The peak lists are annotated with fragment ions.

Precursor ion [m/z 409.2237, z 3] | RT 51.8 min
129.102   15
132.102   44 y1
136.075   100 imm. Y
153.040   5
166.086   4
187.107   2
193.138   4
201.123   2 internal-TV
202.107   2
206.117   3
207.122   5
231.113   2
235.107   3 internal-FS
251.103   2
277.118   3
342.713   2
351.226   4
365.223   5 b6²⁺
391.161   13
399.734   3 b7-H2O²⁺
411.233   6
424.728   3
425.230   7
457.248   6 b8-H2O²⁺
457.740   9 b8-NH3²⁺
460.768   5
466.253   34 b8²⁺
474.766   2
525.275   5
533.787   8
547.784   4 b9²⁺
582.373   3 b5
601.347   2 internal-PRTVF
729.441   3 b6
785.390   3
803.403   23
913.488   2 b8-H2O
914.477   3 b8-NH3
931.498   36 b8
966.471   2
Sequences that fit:
#1 KPRTVFSDYL: very likely, 90%
Modifications: none
Precursor error: -0.8 ppm
Explained intensity: 67%
Cleavages seen: 4 of 9
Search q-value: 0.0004
Protein: Cell cycle progression protein 1 (CCPG1, Q9ULG6)
Position in protein: 561-570
Species: Homo sapiens
Observed mass: 1224.649 Da
Order taken from the database: K1-V5, S7-D8

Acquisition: Species sampled: Homo sapiens. The study tests how the acetonitrile concentration used to elute MHC class I ligands from C18 cartridges changes which ligands are recovered, including modified peptides and allele-specific ligands. Immunoprecipitated MHC eluates from one cell line lysate were split and eluted with 5%, 20%, 35%, 50% acetonitrile or a sequential mix. The data also support a new MHC class I ligand prediction algorithm. Conditions of this sample: strain: LP-1; material: cell line MHC class I immunopeptides; extract: sequential acetonitrile elution (mix). Was there a digestion step? No, the peptides were measured without protease treatment. The instrument was Q Exactive, and the fragmentation method was HCD.